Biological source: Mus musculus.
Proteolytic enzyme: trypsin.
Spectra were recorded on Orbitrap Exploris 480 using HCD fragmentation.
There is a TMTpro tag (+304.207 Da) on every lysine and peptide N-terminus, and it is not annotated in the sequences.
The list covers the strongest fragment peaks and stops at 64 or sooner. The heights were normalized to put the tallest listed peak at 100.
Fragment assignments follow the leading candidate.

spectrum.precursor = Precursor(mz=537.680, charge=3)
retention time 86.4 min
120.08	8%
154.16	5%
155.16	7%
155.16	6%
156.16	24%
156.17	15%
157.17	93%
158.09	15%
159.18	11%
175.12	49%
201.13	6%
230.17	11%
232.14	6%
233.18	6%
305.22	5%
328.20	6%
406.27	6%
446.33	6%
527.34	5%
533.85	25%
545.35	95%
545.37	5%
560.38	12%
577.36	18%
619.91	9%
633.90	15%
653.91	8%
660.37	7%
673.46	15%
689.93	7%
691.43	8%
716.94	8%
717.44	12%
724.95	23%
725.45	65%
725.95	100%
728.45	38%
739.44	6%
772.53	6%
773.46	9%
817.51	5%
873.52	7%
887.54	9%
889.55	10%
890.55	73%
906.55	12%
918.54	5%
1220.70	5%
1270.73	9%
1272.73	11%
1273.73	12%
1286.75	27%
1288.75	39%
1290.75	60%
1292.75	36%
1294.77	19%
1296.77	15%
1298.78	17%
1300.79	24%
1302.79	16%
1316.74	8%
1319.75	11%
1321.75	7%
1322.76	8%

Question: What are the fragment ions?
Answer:
| m/z | ion |
|---|---|
| 175.12 | y1 +R |
| 232.14 | y2 +G |
| 545.35 | y5 +SLL |
| 660.37 | y6 +D |
| 773.46 | y7 +I |
| 406.27 | b1 +T |
| 533.85 | b4 2+ +KID |
| 577.36 | b5 2+ +S |
| 633.90 | b6 2+ +L |
| 158.09 | y1-NH3 |
| 328.20 | y3-NH3 |
| 527.34 | y5-H2O |
| 305.22 | tag ion |

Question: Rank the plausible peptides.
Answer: {"TKIDSLLGR": "99%"}

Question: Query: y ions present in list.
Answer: y1, y2, y5, y6 and y7.